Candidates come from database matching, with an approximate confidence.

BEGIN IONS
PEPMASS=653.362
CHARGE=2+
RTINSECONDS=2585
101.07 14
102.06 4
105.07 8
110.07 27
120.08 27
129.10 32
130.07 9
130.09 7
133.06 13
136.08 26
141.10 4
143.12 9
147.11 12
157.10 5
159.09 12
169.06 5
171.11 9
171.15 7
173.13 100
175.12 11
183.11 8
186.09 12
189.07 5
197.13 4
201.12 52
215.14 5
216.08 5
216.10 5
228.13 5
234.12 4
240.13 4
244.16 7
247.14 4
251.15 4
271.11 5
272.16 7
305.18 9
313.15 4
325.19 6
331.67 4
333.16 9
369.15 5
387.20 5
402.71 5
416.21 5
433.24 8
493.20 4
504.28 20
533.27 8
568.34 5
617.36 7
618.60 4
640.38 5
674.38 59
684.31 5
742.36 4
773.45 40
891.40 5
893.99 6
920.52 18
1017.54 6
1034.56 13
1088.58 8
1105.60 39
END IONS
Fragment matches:
m/z 101.07: immonium Q
m/z 120.08: immonium F
m/z 129.10: y1-H2O+
m/z 130.09: y1-NH3+
m/z 143.12: internal VA-CO
m/z 147.11: y1+
m/z 157.10: internal VG
m/z 171.11: internal VA
m/z 173.13: a2+
m/z 183.11: b2-H2O+
m/z 186.09: internal AN
m/z 201.12: b2+
m/z 244.16: a3+
m/z 247.14: internal FV
m/z 272.16: b3+
m/z 305.18: y3+
m/z 333.16: internal ANF
m/z 416.21: y4-NH3+
m/z 433.24: y4+
m/z 504.28: y5+
m/z 533.27: b5+
m/z 617.36: y6+
m/z 674.38: y7+
m/z 773.45: y8+
m/z 920.52: y9+
m/z 1017.54: y10-NH3+
m/z 1034.56: y10+
m/z 1088.58: y11-NH3+
m/z 1105.60: y11+
Peptide: TVANFVGLAQGTK (prob. 0.99)
Modified residues: none | Elemental formula: C58H96N16O18 | Calculated mass: 1304.7089 Da | Bonds covered: 10 of 12 | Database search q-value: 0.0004 | Order taken from the database: T1-V2, G11-T12

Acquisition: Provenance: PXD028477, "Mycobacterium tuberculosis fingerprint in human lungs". The study's record names Homo sapiens and Mycobacterium tuberculosis H37Rv. The sample: material: exhaled breath condensate; extract: total protein, trypsin digest. For digestion, trypsin was used. The spectra were recorded on Q Exactive HF-X.